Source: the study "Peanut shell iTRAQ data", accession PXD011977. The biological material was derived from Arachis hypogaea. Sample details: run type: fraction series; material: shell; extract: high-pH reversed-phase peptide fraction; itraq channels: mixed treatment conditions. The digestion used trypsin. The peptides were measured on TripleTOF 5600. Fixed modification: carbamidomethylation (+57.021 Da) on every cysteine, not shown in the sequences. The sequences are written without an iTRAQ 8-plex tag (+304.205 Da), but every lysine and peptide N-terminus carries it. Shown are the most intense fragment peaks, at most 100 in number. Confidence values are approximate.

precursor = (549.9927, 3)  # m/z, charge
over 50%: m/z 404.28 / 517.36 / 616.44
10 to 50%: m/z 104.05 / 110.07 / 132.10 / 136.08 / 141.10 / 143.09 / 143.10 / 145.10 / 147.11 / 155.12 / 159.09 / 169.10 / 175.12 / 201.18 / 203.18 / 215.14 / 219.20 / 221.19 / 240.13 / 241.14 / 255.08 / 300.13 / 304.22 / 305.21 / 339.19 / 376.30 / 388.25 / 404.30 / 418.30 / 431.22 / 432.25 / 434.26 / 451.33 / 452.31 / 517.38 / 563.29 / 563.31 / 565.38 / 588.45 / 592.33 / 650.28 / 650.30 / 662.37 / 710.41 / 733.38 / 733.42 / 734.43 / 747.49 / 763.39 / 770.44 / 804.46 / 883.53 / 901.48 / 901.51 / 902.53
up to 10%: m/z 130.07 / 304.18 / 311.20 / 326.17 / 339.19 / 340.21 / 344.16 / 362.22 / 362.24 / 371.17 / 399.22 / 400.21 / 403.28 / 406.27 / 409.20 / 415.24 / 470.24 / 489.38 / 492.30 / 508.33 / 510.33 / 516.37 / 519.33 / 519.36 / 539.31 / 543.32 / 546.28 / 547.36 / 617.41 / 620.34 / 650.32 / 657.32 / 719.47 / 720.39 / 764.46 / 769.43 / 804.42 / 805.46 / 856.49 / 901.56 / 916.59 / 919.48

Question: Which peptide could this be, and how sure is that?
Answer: VLVMPAAVMGTVR
Est. probability: 0.99

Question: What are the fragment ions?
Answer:
b1: 404.28
b2: 517.36
b3: 616.44
y9: 901.48
int. PAA: 240.13
b4: 747.49
y4: 432.25
y6: 662.37
y1: 175.12
M immonium: 104.05
y5: 563.29
a3: 588.45
int. MPAA: 371.17
int. PAAVM: 470.24
a4: 719.47
y5-NH3: 546.28

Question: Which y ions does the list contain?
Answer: y1, y4, y5, y6 and y9.

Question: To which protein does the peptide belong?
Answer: Tr-type G domain-containing protein (Ahy_B03g061659, A0A444ZRF7), residues 410 to 422.

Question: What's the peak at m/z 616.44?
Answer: For m/z 616.44, the assignment is b3: the first 3 residues (VLV), charge 1+.

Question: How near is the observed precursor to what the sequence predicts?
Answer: The deviation from the calculated m/z of 549.9912 is +2.7 ppm.